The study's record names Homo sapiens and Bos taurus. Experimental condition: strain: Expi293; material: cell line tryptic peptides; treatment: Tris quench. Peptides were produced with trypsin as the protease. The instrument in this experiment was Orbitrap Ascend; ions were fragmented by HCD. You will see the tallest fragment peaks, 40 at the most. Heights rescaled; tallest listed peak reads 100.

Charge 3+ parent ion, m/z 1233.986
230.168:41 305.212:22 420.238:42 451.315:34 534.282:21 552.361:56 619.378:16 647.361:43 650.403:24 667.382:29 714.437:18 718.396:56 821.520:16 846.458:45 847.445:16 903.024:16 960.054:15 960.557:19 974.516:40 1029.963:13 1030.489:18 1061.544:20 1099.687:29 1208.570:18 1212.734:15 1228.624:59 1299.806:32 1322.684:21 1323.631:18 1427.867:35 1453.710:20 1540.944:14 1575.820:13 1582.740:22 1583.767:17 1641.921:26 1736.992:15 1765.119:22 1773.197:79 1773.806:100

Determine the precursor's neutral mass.
Neutral mass: 3698.936 Da; formula: (m/z − 1.00728) × 3.

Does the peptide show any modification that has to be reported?
Yes. Reportable: a TMTpro tag on the N-terminus, a TMTpro tag on K21 and a TMTpro tag on K24.

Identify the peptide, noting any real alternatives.
[TMTpro]-DNLAQQSFNMEQANYTIQSLK[TMTpro]DTK[TMTpro] - highly likely

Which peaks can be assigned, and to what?
552.361: y2; 718.396: b4; 846.458: b5; 647.361: b3; 420.238: b1; 974.516: b6; 1427.867: y7; 451.315: y1; 1299.806: y6; 1099.687: y4; 667.382: y3; 650.403: y6²⁺; 305.212: cleaved tag; 1582.740: b11; 1322.684: b9; 534.282: b2; 1453.710: b10; 1061.544: b7; 960.557: y11²⁺ isotope; 714.437: y7²⁺; 619.378: a3; 903.024: y10²⁺; 960.054: y11²⁺; 1540.944: y8

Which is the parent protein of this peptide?
Charged multivesicular body protein 5 (CHMP5, Q9NZZ3, Homo sapiens), residues 80 to 103 (not unique: other genes encoding it, 1).

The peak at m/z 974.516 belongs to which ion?
The ion b6 gives the peak at m/z 974.516; it corresponds to the first 6 residues (DNLAQQ), charge 1+.

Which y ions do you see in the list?
y1, y2, y3, y4, y6, y7, y8, y10 and y11.

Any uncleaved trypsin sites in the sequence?
The number of missed sites is 1: after K21.